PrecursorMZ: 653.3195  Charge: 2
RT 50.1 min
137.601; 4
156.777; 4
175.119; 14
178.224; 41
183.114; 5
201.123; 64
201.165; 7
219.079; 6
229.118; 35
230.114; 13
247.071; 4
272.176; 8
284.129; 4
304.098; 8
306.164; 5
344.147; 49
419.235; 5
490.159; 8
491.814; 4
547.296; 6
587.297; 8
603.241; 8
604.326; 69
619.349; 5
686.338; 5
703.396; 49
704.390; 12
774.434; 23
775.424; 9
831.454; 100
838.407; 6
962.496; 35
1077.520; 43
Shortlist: {"DLDMGAVGQLMR": "high"}
Mods: none | Precursor mass error: +2.1 ppm | Intensity explained: 77% | Bond coverage: 8 of 11 | Residues the ladder does not order: D1-L2, G8-L10
Assigned peaks: 175.119: y1, 201.123: a2, 229.118: b2, 304.098: int. DMG, 306.164: y2, 344.147: b3, 587.297: y5-NH3, 603.241: b6, 604.326: y5, 703.396: y6, 774.434: y7, 831.454: y8, 962.496: y9, 1077.520: y10

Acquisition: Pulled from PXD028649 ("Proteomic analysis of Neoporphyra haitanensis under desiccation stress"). Organism(s): Pyropia haitanensis. Conditions of this sample: material: thalli; treatment: hydrated (control). The protein sample was treated with trypsin for digestion. Recorded with HCD fragmentation (instrument: Orbitrap Fusion Lumos).